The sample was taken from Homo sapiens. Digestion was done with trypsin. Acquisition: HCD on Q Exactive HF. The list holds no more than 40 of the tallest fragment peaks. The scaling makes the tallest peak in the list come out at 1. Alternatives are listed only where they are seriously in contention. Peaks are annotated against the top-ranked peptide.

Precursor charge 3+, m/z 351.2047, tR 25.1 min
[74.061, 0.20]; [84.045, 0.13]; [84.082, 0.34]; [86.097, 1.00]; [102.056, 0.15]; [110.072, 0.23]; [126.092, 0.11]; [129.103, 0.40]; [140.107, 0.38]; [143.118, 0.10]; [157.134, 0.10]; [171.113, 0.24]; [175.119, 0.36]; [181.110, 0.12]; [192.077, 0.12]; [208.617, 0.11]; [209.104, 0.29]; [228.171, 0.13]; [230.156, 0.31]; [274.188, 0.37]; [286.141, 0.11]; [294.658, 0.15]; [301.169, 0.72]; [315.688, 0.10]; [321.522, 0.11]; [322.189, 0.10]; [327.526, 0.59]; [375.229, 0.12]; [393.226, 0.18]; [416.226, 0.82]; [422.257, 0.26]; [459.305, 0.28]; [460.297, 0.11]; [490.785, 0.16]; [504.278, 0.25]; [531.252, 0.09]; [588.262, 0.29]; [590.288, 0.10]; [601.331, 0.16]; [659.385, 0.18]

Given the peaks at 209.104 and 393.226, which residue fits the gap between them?
The spacing comes out at 184.122. That corresponds to lysine (K) with propionylation, residue mass 184.121.

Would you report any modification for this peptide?
Yes. Mods: propionylation on K3.

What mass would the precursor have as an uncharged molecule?
1050.592 Da. Working: subtract the proton mass 1.00728 from the m/z, then multiply by 3.

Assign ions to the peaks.
84.05,imm(E-H2O)
84.08,imm(K-NH3)
102.06,imm(E)
110.07,imm(H)
175.12,y1+
181.11,a2+
209.10,b2+
230.16,y4++
274.19,y2+
327.53,y8+++
393.23,b3+
422.26,y7++
459.31,y4+
490.79,y8++
659.39,y6+

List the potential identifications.
AHK[Propionyl]AEGKVR
P(correct): 90%
Lower-ranked matches: n/a